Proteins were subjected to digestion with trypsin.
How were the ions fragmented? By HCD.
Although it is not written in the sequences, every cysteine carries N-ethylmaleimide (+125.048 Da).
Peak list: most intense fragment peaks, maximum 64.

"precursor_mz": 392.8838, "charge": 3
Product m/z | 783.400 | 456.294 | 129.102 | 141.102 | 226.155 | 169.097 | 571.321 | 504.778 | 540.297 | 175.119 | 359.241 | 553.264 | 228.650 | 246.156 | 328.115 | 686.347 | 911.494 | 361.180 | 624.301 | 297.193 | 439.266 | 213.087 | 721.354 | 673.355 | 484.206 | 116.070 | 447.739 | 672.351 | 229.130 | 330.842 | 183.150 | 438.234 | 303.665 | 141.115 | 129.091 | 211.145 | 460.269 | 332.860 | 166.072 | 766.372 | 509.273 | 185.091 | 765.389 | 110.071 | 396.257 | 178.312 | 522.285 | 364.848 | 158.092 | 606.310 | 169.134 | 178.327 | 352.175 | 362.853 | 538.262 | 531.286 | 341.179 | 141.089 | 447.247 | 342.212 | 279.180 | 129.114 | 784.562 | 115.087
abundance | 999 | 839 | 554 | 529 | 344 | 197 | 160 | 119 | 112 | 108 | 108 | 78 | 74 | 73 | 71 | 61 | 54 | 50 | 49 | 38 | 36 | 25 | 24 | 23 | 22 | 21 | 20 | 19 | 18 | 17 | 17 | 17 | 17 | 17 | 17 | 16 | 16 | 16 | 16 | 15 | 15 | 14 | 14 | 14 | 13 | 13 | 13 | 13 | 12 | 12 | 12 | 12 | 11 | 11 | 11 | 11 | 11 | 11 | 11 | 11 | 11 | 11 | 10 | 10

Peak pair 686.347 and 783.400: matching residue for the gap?
That is a gap of 97.053, so it matches proline (P) (residue mass 97.053).

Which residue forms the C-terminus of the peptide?
Arginine, symbol R.

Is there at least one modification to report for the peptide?
No, nothing to report.

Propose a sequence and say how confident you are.
#1 PAPKPDDPLAR (very high)

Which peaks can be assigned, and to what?
* 129.114 = immonium R
* 141.102 = a2
* 158.092 = y1-NH3
* 169.097 = b2
* 175.119 = y1
* 183.150 = int. PL-CO
* 185.091 = int. PD-CO
* 211.145 = int. PL
* 213.087 = int. PD
* 226.155 = int. PK
* 228.650 = y4 2+
* 229.130 = y2-NH3
* 246.156 = y2
* 297.193 = int. APK
* 303.665 = b6 2+
* 328.115 = int. PDD
* 341.179 = int. KPD
* 342.212 = y3-NH3
* 352.175 = b7-H2O 2+
* 359.241 = y3
* 361.180 = b7 2+
* 438.234 = int. PKPD
* 439.266 = y4-NH3
* 447.247 = y8-H2O 2+
* 447.739 = y8-NH3 2+
* 456.294 = y4
* 504.778 = y9 2+
* 531.286 = y10-H2O 2+
* 540.297 = y10 2+
* 553.264 = int. PKPDD
* 571.321 = y5
* 686.347 = y6
* 721.354 = b7
* 765.389 = y7-H2O
* 766.372 = y7-NH3
* 783.400 = y7
* 911.494 = y8

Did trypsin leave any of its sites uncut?
The peptide contains none.

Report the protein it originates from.
Proteophosphoglycan ppg4 (AAT19DRAFT_8374, A0A2T0AH28, Rhodotorula toruloides), residues 517 to 527 (not unique: other genes encoding it, 1).